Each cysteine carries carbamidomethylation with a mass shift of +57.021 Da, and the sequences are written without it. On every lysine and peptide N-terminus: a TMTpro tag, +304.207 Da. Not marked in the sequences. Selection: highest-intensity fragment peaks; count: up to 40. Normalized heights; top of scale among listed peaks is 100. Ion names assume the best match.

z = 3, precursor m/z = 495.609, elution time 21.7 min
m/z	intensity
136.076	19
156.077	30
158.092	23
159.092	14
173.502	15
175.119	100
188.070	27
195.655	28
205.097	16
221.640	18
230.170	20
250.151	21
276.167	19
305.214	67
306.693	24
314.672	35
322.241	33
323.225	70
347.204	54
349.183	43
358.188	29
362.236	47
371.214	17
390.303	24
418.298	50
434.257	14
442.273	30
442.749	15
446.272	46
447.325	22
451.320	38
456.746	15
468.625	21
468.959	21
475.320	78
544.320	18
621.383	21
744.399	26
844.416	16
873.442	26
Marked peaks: y1-NH3 158.092; y1 175.119; tag ion 305.214; b3²⁺ 306.693; b1 362.236; b4²⁺ 371.214; a2 447.325; b2 475.320; y4 544.320; y6 744.399; y7 873.442
Peptide call: GLHEAELQQR [confident]
PTMs: only the fixed ones
Molecular formula: C57[13C]7H106N18[15N]2O20
Calculated mass: 1483.8068 Da
Explained intensity: 36%
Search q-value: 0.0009
Species: Rattus norvegicus
Measured neutral mass: 1483.805 Da

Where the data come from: Sample: Rattus norvegicus. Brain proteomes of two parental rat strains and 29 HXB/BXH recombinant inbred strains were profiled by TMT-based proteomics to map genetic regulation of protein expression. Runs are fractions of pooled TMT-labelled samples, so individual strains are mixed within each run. Sample details: material: whole brain. Proteolysis was carried out with trypsin. For these measurements the instrument was Orbitrap Fusion and fragmentation was done by HCD.